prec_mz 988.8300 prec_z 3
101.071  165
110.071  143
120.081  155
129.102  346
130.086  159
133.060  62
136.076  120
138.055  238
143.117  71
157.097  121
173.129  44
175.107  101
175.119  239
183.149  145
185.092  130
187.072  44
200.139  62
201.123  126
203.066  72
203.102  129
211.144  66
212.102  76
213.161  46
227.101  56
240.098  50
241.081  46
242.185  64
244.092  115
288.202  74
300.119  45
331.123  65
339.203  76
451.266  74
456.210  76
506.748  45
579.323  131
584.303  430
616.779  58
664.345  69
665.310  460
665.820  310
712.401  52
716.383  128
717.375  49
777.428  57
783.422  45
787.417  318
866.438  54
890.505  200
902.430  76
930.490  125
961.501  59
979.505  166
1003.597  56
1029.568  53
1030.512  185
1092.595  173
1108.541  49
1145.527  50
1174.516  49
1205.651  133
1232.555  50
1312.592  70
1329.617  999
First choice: TTPLQTHSIIISDQ[Deamidated]VPSDQDAHQYLR
Certainty: 0.50
Runners-up: TTPLQTHSIIISDQVPSDQDAHQYLR picked at isotope +1 0.45
Source protein: Testis-specific Y-encoded-like protein 1 (TSPYL1, Q9H0U9)
Location: 10-35
Protein's organism: Homo sapiens
Measured neutral mass: 2963.468 Da
Peak annotations for the leading candidate:
101.071,Imm-Q
110.071,Imm-H
136.076,Imm-Y
173.129,int. SI-28
175.107,a2
175.119,y1
183.149,int. PL-28
185.092,b2-18
187.072,int. DA
201.123,int. SI
203.066,int. SD
203.102,b2
211.144,int. PL
244.092,int. DQ
288.202,y2
300.119,int. PSD
331.123,int. SDQ
339.203,int. PLQ
451.266,y3
506.748,y8-18(2+)
579.323,y4
616.779,y10(2+)
665.310,y11(2+)
716.383,y5
787.417,y6
866.438,b8
902.430,y7
961.501,b9-18
979.505,b9
1030.512,y8
1092.595,b10
1145.527,y9
1232.555,y10
1312.592,y11-17
1329.617,y11

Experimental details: organism=Homo sapiens. The sample: strain: HUVEC (primary human umbilical vein endothelial cells); material: endothelial cells; treatment: interleukin 1-beta; extract: nuclear protein fraction; method: label-free DDA, Q Exactive. Proteins were proteolysed with trypsin. Ion dissociation was performed by HCD.